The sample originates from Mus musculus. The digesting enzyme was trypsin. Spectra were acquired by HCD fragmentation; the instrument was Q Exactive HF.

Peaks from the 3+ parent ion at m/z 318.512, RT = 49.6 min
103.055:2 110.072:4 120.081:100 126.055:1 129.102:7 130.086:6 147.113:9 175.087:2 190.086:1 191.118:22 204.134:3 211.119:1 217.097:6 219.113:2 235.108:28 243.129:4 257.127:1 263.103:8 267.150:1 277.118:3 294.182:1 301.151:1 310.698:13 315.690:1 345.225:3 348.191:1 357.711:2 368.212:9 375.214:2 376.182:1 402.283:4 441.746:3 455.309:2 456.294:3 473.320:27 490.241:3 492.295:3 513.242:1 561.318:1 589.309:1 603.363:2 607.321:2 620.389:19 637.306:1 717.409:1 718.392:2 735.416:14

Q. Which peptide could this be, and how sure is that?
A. AFDFARVK 99%

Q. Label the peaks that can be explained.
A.
y1 +K: 147.11
y3 +RV: 402.28
y4 +A: 473.32
y5 +F: 620.39
y5++: 310.70
y6 +D: 735.42
y6++: 368.21
y7++ +F: 441.75
b2 +AF: 219.11
y1-H2O: 129.10
y1-NH3: 130.09
y4-H2O: 455.31
y4-NH3: 456.29
y5-NH3: 603.36
y6-H2O: 717.41
y6-NH3: 718.39
a2: 191.12
internal FD-CO: 235.11
internal FD: 263.10
internal FAR: 375.21
internal DFAR: 490.24
immonium F: 120.08

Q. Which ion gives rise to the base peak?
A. The ion immonium F accounts for m/z 120.081: the immonium ion of phenylalanine.

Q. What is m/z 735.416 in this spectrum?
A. The m/z 735.416 peak is y6, meaning the last 6 residues (DFARVK), charge 1+.